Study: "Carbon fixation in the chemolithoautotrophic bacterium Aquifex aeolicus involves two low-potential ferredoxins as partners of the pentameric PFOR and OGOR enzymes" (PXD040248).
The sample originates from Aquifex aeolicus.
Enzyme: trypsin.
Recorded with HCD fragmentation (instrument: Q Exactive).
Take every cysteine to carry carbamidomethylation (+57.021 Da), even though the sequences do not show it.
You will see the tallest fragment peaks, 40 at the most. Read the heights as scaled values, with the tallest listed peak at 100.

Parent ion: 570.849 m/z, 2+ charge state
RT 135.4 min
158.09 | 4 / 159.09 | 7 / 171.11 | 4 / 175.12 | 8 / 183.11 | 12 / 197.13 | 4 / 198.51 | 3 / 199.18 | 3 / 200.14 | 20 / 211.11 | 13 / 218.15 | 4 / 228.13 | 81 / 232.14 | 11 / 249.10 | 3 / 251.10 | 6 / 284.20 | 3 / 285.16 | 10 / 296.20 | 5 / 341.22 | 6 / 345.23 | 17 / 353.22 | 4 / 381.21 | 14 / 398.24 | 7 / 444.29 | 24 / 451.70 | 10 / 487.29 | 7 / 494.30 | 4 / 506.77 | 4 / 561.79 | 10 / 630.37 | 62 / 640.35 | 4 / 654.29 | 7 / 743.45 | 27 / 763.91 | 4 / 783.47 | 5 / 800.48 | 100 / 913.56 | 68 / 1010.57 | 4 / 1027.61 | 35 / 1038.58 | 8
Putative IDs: {"INLGLWVLGR": 0.99}
Formula: C54H89N15O12
Backbone bonds with an ion: 9 of 9
Source protein: 4-diphosphocytidyl-2-C-methyl-D-erythritol kinase (ispE, O67060)
Species: Aquifex aeolicus
Observed mass: 1139.683 Da
Peaks accounted for: 158.09 y1-NH3; 159.09 Imm-W; 171.11 int LG; 175.12 y1; 200.14 a2; 211.11 b2-NH3; 228.13 b2; 232.14 y2; 284.20 int LGL; 285.16 int NLG; 341.22 b3; 345.23 y3; 381.21 b4-NH3; 398.24 b4; 444.29 y4; 494.30 b5-NH3; 630.37 y5; 743.45 y6; 800.48 y7; 913.56 y8; 1010.57 y9-NH3; 1027.61 y9